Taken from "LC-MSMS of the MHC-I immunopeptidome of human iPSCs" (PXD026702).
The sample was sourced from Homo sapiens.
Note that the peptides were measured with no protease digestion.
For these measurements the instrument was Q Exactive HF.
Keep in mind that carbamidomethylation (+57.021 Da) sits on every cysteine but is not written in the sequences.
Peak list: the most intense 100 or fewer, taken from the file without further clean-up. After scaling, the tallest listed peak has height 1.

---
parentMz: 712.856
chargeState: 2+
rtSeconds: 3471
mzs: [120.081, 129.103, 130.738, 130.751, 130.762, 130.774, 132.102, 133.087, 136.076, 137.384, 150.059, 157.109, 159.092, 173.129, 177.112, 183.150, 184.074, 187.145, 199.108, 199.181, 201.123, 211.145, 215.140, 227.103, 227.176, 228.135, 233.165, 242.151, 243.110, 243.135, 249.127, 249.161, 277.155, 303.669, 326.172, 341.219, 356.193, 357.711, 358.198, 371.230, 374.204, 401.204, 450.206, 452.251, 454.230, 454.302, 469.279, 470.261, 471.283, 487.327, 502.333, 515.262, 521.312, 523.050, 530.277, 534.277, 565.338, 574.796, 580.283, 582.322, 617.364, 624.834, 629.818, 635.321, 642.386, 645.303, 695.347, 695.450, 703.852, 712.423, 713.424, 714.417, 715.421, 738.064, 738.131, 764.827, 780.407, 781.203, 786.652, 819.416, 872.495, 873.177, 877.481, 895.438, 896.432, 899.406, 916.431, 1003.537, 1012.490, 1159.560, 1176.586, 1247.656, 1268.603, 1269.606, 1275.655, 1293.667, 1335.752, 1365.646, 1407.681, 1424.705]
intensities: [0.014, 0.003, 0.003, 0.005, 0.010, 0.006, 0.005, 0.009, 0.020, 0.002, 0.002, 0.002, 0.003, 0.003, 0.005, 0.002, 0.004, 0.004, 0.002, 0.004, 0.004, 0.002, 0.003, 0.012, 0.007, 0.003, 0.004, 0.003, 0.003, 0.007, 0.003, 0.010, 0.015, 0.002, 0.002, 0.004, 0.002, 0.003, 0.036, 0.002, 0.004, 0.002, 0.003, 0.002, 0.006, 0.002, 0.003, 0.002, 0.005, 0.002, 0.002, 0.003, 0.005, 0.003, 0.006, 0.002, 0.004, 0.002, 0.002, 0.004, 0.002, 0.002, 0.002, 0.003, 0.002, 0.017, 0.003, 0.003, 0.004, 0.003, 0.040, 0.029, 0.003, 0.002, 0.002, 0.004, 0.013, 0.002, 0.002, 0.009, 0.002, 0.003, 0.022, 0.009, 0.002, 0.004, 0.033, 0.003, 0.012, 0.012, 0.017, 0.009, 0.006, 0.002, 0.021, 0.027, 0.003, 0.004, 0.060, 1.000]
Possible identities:
* RMLEDRDLFVM: probable
Calculated mass: 1423.6952 Da; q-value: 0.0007
Fragment matches:
immonium F: 120.081
y1: 150.059
y2: 249.127
b6^2: 401.204
b7-17^2: 450.206
b8^2: 515.262
b4: 530.277
b9-17^2: 580.283
b10-17^2: 629.818
b5: 645.303
precursor-18^2: 703.852
y6: 780.407
y7: 895.438
b7-17: 899.406
b7: 916.431
b8-17: 1012.490
b9-17: 1159.560
b9: 1176.586
a10: 1247.656
y10: 1268.603
y10 isotope: 1269.606
b10: 1275.655
precursor: 1424.705